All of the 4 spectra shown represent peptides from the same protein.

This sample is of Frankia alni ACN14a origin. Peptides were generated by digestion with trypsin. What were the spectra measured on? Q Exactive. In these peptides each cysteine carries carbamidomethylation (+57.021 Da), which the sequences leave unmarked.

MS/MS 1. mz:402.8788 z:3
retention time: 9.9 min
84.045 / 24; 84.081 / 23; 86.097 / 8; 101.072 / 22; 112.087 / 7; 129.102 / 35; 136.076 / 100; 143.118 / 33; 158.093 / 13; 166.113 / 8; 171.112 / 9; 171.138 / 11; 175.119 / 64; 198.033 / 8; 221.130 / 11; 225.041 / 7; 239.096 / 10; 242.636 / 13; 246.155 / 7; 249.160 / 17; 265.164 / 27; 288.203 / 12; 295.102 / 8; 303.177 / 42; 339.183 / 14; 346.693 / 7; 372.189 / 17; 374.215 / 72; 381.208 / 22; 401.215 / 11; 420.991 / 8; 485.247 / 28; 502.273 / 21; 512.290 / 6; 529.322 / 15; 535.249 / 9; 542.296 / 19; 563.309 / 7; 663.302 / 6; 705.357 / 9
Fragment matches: 175.119 -> y1, 246.155 -> y2, 303.177 -> y3, 374.215 -> y4, 502.273 -> y5, 171.112 -> b2, 542.296 -> b6, 705.357 -> b7, 158.093 -> y1-NH3, 485.247 -> y5-NH3, 143.118 -> a2, 372.189 -> int. KDAG, 84.045 -> Q-NH3 immonium, 84.081 -> K-NH3 immonium, 101.072 -> Q immonium, 112.087 -> R-NH3 immonium, 136.076 -> Y immonium
Putative peptide: AVKDAGYQAGAR
Assignment confidence: confident

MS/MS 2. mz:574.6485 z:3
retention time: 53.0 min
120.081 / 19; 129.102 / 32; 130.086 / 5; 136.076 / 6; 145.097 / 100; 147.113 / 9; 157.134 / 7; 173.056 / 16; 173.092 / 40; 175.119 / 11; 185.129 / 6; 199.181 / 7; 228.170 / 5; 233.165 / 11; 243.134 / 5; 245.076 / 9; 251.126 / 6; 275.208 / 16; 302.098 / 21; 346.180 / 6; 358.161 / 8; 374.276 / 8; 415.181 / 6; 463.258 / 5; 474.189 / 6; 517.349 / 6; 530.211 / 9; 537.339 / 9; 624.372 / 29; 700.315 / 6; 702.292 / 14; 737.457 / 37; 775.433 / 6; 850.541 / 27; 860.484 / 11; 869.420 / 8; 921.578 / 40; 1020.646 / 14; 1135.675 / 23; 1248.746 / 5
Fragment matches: 147.113 -> y1, 275.208 -> y2, 374.276 -> y3, 537.339 -> y4, 624.372 -> y5, 737.457 -> y6, 850.541 -> y7, 921.578 -> y8, 1020.646 -> y9, 1135.675 -> y10, 775.433 -> y14^2, 173.092 -> b2, 702.292 -> b7, 129.102 -> y1-H2O, 130.086 -> y1-NH3, 145.097 -> a2, 157.134 -> int. AI-CO, 173.056 -> int. GD, 185.129 -> int. AI, 228.170 -> int. VK, 243.134 -> int. EL, 245.076 -> int. DE, 302.098 -> int. GDE, 358.161 -> int. DEL, 415.181 -> int. GDEL, 463.258 -> int. ISYV, 136.076 -> Y immonium
Putative peptide: TAGDELDVAIISYVKK
Assignment confidence: confident

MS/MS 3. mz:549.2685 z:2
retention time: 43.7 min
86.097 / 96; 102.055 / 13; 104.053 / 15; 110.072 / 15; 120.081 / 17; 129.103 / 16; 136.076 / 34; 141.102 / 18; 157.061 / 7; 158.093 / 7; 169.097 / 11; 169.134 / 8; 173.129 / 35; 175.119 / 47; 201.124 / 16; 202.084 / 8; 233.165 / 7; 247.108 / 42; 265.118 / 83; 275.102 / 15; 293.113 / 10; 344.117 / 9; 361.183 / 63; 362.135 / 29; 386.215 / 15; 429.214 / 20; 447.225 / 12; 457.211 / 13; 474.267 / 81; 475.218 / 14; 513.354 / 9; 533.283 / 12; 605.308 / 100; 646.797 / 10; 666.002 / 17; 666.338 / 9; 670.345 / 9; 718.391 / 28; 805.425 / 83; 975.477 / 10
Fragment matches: 175.119 -> y1, 361.183 -> y3, 474.267 -> y4, 605.308 -> y5, 718.391 -> y6, 805.425 -> y7, 293.113 -> b2, 158.093 -> y1-NH3, 275.102 -> b2-H2O, 362.135 -> b3-H2O, 475.218 -> b4-H2O, 102.055 -> a1, 265.118 -> a2, 173.129 -> int. SL-CO, 201.124 -> int. SL, 86.097 -> L/I immonium, 104.053 -> M immonium, 136.076 -> Y immonium
Putative peptide: EYSLMLGER
Assignment confidence: confident
Likely co-fragmented peptide: APSGMEVSAFHFPNR, 3+, precursor 549.60. Ions: 169.097 -> b2, 386.215 -> y3, 533.283 -> y4, 670.345 -> y5, 975.477 -> y8

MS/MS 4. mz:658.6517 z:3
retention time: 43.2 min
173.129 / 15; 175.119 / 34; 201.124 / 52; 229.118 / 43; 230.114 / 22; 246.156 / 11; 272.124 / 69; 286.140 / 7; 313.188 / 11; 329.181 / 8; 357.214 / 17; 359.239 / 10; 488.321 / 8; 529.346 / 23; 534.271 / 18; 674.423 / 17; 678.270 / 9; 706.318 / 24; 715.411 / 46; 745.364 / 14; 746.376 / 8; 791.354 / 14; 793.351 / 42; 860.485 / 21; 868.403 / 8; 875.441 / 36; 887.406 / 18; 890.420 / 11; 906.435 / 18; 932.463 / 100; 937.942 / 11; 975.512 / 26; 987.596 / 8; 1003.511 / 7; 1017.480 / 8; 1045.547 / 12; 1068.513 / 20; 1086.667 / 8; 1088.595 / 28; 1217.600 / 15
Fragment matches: 175.119 -> y1, 534.271 -> y4, 706.318 -> y6, 793.351 -> y7, 906.435 -> y8, 937.942 -> y16^2, 201.124 -> b2, 745.364 -> b6, 1068.513 -> b9, 173.129 -> a2, 286.140 -> int. GDI
Putative peptide: VTLDRCPPELSGDIMDR
Assignment confidence: confident
Likely co-fragmented peptide: VGDLGCGEGLLAR, 2+, precursor 658.83. Ions: 246.156 -> y2, 272.124 -> b3, 359.239 -> y3, 529.346 -> y5, 715.411 -> y7, 875.441 -> y8, 932.463 -> y9, 1045.547 -> y10, 1217.600 -> y12

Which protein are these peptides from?
Cell shape-determining protein MreB (mreB, Q0RPG7).

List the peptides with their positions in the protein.
AVKDAGYQAGAR (108-119), TAGDELDVAIISYVKK (172-187), EYSLMLGER (188-196), VTLDRCPPELSGDIMDR (256-272).

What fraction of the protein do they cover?
Covered: 54 of 332 residues = 16%.